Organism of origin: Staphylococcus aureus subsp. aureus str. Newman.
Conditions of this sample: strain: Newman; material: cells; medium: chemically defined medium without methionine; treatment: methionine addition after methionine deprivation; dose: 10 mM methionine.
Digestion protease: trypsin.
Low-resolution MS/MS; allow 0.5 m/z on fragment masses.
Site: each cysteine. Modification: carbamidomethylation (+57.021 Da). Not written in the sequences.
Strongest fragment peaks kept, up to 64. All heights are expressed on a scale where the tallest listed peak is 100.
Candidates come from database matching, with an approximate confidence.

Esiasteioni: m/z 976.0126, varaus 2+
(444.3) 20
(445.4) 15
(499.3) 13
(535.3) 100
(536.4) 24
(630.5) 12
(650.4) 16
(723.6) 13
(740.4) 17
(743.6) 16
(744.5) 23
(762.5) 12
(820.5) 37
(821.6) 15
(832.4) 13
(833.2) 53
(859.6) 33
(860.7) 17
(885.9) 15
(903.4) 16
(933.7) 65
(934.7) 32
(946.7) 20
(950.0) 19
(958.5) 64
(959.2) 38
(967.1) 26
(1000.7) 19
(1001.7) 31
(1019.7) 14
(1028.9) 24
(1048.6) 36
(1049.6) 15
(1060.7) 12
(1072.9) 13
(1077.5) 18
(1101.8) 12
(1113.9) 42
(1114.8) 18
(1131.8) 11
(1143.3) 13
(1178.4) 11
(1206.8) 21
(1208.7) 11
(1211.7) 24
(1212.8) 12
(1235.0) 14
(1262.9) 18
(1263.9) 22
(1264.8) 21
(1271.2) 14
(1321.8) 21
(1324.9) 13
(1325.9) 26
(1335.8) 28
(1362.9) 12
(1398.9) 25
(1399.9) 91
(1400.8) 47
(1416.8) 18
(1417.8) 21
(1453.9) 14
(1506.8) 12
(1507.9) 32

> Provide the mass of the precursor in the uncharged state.
1950.011 Da, calculated as (m/z − 1.00728) × 2.

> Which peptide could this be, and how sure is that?
QKLQELYDLGIDPFGSK - 0.99

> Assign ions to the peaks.
* 535.3 = y5+
* 933.7 = y9+
* 820.5 = y8+
* 1048.6 = y10+
* 859.6 = b15++
* 934.7 = y9+ isotope
* 967.1 = prec-H2O++
* 1211.7 = y11+
* 536.4 = y5+ isotope
* 1416.8 = b12+
* 740.4 = b6+
* 650.4 = y6+
* 1049.6 = y10+ isotope
* 821.6 = y8+ isotope
* 1453.9 = y13+
* 1212.8 = y11+ isotope
* 1131.8 = b9+

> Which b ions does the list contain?
b6, b9, b12 and b15.

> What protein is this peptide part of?
Lysine--tRNA ligase (lysS, Q53638), residues 14 to 30 (other genes whose proteins hold it: 2).